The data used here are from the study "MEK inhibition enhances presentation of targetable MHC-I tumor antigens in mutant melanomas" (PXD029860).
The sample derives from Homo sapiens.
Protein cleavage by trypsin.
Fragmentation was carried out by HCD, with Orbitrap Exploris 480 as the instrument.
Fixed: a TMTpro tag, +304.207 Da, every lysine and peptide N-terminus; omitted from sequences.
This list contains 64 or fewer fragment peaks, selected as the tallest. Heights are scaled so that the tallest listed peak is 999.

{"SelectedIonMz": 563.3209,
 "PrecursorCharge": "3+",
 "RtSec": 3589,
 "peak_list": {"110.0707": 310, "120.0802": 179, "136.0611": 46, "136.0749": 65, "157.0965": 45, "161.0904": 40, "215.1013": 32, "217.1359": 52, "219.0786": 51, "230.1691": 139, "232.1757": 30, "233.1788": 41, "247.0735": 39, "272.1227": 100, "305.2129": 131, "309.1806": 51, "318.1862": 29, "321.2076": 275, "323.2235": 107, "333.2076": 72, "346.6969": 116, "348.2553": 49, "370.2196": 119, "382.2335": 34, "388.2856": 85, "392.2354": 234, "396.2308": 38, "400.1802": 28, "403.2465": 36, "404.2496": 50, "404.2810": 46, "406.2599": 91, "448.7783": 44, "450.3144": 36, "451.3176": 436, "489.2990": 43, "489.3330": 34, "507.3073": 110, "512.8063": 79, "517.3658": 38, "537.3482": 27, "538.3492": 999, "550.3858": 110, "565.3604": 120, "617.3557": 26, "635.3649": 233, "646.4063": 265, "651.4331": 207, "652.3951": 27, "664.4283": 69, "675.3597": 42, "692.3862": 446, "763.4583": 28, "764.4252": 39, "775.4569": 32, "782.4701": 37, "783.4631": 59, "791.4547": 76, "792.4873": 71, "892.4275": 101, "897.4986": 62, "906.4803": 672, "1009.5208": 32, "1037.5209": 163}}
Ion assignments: 451.3176 y1, 538.3492 y2, 651.4331 y3, 782.4701 y4, 897.4986 y5, 406.2599 b1, 507.3073 b2, 635.3649 b3, 692.3862 b4, 791.4547 b5, 906.4803 b6, 1037.5209 b7, 489.2990 b2-H2O, 617.3557 b3-H2O, 675.3597 b4-NH3, 763.4583 a5, 1009.5208 a7, 157.0965 int. GV, 215.1013 int. VD, 219.0786 int. DM-CO, 247.0735 int. DM, 272.1227 int. GVD, 400.1802 int. QGVD, 305.2129 cleaved tag
Interpretation: TTQGVDMISK (secure)
Theoretical neutral mass: 1686.9472 Da
Precursor mass error: -3.7 ppm
Cleavages seen: 9 of 9
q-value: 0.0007
Organism: Homo sapiens
Observed mass: 1686.941 Da
Order not shown by the fragments: none